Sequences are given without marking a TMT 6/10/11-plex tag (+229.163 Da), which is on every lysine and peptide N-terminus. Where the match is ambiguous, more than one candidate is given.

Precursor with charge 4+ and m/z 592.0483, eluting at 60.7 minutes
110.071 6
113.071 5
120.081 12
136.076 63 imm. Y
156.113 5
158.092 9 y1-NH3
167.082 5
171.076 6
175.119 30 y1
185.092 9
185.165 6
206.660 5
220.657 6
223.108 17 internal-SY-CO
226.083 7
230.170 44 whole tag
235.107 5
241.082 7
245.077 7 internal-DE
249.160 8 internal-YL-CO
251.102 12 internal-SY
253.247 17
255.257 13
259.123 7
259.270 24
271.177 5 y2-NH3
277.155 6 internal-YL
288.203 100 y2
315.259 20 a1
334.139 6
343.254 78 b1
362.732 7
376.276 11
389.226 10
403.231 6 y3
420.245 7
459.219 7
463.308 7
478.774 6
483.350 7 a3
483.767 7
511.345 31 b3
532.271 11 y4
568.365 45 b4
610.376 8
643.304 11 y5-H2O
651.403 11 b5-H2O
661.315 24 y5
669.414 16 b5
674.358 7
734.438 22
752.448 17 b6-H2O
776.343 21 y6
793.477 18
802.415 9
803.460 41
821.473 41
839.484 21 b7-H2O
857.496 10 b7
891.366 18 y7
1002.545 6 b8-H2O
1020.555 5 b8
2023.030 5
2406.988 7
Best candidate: IPAGTTSYLVNQDDEEDLR (tentative) or LPAGTTSYLVNQDDEEDLR (tentative)

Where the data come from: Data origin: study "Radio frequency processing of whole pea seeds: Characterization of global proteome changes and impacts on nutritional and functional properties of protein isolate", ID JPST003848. The sample was sourced from Lathyrus oleraceus subsp. oleraceus. The sample: material: seed protein isolate. The protease used was trypsin. The mass spectrometer used for acquisition was Q Exactive.